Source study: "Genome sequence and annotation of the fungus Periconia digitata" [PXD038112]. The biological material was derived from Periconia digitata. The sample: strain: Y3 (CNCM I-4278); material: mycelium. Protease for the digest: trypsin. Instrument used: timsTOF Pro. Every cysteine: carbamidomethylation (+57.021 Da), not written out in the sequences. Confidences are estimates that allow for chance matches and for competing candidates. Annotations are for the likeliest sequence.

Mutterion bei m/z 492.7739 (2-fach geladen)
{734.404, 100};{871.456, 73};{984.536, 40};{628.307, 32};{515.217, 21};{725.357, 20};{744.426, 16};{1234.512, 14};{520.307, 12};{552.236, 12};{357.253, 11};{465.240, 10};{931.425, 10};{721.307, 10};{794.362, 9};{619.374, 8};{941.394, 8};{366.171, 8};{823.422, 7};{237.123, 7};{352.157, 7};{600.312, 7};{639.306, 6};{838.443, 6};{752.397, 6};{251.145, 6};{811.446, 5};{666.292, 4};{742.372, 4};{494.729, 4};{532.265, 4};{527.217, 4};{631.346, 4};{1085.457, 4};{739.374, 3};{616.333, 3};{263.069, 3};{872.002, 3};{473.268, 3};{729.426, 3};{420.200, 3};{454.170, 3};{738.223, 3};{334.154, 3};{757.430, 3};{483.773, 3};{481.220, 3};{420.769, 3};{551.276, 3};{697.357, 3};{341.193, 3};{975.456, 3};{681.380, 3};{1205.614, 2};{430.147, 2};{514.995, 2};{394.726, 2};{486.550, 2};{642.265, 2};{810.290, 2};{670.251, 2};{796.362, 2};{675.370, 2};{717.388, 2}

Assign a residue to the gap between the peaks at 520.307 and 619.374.
A residue mass of 99.068, that of valine (V), matches the observed gap of 99.067.

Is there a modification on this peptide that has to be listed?
No, nothing to report.

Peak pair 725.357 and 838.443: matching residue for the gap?
It works out to 113.086, which fits leucine or isoleucine (L/I) (residue mass 113.084).

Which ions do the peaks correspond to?
- y3 +PLK, 357.25
- y4 +Y, 520.31
- y5 +V, 619.37
- y6 +D, 734.40
- y7 +H, 871.46
- b2 +IH, 251.15
- b3 +D, 366.17
- b4 +V, 465.24
- b5 +Y, 628.31
- b6 +P, 725.36
- b7 +L, 838.44
- y6-NH3, 717.39
- a5, 600.31
- a6, 697.36
- prec-H2O²⁺, 483.77
- prec, 984.54
- HDV internal, 352.16
- VYPL internal, 473.27
- HDVY internal, 515.22

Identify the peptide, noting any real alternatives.
IHDVYPLK
Confidence: 0.99